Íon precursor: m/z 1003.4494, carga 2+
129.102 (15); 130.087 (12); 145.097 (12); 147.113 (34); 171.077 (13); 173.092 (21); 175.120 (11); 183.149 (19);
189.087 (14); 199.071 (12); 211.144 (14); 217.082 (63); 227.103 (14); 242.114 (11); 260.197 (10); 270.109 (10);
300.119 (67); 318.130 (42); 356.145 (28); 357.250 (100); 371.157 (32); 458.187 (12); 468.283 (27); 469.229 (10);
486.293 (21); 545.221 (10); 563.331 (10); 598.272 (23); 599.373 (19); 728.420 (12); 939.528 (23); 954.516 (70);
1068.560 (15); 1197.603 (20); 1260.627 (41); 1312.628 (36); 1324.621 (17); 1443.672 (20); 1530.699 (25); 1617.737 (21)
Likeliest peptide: TDTASSMDENPEELEPIK - confident, 99%
Modified residues: none | Elemental formula: C82H132N20O36S | Matched intensity: 86% | Bonds covered: 15 of 17 | Neutral mass: 2004.884 Da | Order not fixed by the main ion series: T1-D2, P11-E12
Fragment annotation: y1-H2O+ at 129.102, y1-NH3+ at 130.087, int. TA-CO at 145.097, y1+ at 147.113, int. TA at 173.092, int. PI-CO at 183.149, a2+ at 189.087, b2-H2O+ at 199.071, int. PI at 211.144, b2+ at 217.082, int. PE at 227.103, y2+ at 260.197, b3-H2O+ at 300.119, b3+ at 318.130, int. PEE at 356.145, y3+ at 357.250, b4-H2O+ at 371.157, b5-H2O+ at 458.187, y4-H2O+ at 468.283, int. PEEL at 469.229, y4+ at 486.293, b6-H2O+ at 545.221, int. PEELE at 598.272, y5+ at 599.373, y6+ at 728.420, y8+ at 954.516, y9+ at 1068.560, y10+ at 1197.603, y11+ at 1312.628, y12+ at 1443.672, y13+ at 1530.699, y14+ at 1617.737

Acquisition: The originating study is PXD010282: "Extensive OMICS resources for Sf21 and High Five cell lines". The study covers Spodoptera frugiperda and Trichoplusia ni. Conditions of this sample: strain: Sf21; material: cells; extract: tryptic peptides, high pH reversed-phase prefractionated; method: MaxQuant Andromeda peak list, HCD FTMS. Proteolytic enzyme: trypsin. Note that fragments of known charge are reported as if singly charged.